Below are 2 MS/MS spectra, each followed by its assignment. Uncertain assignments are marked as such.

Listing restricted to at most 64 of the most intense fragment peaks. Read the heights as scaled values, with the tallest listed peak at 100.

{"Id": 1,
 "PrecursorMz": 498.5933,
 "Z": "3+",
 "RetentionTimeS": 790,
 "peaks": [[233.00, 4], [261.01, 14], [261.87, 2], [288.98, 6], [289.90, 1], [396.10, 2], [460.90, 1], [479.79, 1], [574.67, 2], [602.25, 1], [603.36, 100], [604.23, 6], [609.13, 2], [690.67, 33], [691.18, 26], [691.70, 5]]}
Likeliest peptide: GKCVRTGCDGIIGSK
Posterior probability: 0.60
Fragment ions:
603.36,y12 2+
288.98,b3 +GKC
261.01,a3

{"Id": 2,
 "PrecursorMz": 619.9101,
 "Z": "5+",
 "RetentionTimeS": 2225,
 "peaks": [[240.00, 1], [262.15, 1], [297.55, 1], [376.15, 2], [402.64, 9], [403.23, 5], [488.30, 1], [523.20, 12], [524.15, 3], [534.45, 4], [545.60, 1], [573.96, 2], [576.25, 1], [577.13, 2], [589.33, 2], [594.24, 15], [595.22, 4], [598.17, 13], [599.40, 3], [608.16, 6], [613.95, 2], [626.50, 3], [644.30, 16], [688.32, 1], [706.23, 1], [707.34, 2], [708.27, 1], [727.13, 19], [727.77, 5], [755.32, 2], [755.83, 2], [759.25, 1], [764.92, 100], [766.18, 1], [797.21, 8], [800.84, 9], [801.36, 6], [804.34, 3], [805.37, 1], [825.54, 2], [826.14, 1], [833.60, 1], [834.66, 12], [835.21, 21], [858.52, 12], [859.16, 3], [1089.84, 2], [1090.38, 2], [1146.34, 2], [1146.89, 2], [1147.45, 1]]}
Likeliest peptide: VAAEDWKKGDTFSCM(+15.99)VGHEALPLAFTQK
Posterior probability: 0.75
Could also be: VAAEDW(+15.99)KKGDTFSCMVGHEALPLAFTQK, 0.10
Fragment ions (first sequence):
376.15,y3 +TQK
523.20,y4 +F
594.24,y5 +A
707.34,y6 +L
804.34,y7 +P
402.64,y7 2+
727.13,b20 3+
764.92,b21 3+ +L
858.52,b24 3+ +PLA
644.30,a6
524.15,y4 isotope
595.22,y5 isotope
708.27,y6 isotope
805.37,y7 isotope

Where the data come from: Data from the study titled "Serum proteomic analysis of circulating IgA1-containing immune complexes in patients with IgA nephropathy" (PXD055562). The sample was sourced from Homo sapiens. The study asks which serum proteins travel with IgA1 in circulating immune complexes in IgA nephropathy. Serum IgA1 from patients and healthy controls was purified and separated by size exclusion chromatography into three molecular forms: immune complexes, polymeric IgA1 and monomeric IgA1. Each form was proteolytically digested and its proteome profiled by LC-MS. Digestion was done with trypsin. MS used: LTQ Orbitrap Velos. Low-resolution MS/MS; allow 0.5 m/z on fragment masses.